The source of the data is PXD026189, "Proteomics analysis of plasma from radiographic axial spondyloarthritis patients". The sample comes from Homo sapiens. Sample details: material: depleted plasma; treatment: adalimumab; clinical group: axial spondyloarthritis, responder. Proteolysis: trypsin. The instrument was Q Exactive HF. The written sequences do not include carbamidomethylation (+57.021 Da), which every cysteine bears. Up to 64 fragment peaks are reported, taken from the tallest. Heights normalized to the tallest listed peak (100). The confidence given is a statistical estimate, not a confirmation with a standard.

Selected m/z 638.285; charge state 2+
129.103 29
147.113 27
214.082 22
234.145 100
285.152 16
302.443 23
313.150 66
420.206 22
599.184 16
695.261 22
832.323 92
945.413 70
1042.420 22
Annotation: [(147.113, "y(1) +K"), (234.145, "y(2) +S"), (420.206, "y(4) +AD"), (695.261, "y(6) +CD"), (832.323, "y(7) +H"), (945.413, "y(8) +I"), (1042.420, "b(10)"), (129.103, "y(1)-H2O"), (214.082, "b(3)-H2O"), (313.150, "b(4)-H2O")]
Leading candidate: GSSVIHCDADSK
Estimated probability: 99%
PTMs: only the fixed ones; Calculated monoisotopic mass: 1274.5561 Da; Matched intensity: 89%; Backbone bonds with an ion: 6 of 11; Protein match: C4b-binding protein alpha chain (C4BPA, P04003); Taxon: Homo sapiens